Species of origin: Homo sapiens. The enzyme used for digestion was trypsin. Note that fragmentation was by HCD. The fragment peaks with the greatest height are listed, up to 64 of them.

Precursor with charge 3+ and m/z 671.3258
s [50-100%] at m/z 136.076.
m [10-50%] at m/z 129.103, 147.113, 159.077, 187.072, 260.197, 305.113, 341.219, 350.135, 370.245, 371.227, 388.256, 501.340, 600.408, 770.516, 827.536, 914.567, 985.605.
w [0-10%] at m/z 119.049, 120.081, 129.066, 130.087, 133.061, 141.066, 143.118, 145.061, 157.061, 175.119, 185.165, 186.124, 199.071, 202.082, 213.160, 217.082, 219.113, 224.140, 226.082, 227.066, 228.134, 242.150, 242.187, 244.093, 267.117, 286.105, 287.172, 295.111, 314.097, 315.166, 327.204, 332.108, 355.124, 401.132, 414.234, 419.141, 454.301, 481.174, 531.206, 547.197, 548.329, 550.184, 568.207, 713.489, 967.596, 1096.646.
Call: DAYMSSEDQASGGIVLQLK
P(correct): 99%
Mods: none; Formula: C85H138N22O32S; Calculated monoisotopic mass: 2010.9568 Da; Precursor mass error: -0.6 ppm; Matched intensity: 83%; Backbone bonds with an ion: 14 of 18; Measured neutral mass: 2010.956 Da
Peaks accounted for: 129.103 = y1-H2O, 130.087 = y1-NH3, 136.076 = imm Y, 145.061 = internal SG, 147.113 = y1, 159.077 = a2, 185.165 = internal IV-CO, 187.072 = b2, 199.071 = internal SE-H2O, 202.082 = internal SGG, 213.160 = internal IV, 217.082 = internal SE, 228.134 = internal GGI, 242.150 = internal LQ, 242.187 = y2-H2O, 244.093 = internal DQ, 260.197 = y2, 267.117 = internal YM-CO, 295.111 = internal YM, 314.097 = internal SED-H2O, 315.166 = internal SGGI, 327.204 = internal GGIV, 332.108 = internal SED, 341.219 = internal VLQ, 350.135 = b3, 370.245 = y3-H2O, 371.227 = y3-NH3, 388.256 = y3, 419.141 = internal SSED, 454.301 = internal IVLQ, 481.174 = b4, 501.340 = y4, 548.329 = y11-H2O(2+), 568.207 = b5, 600.408 = y5, 713.489 = y6, 770.516 = y7, 827.536 = y8, 914.567 = y9, 967.596 = y10-H2O, 985.605 = y10, 1096.646 = y11-NH3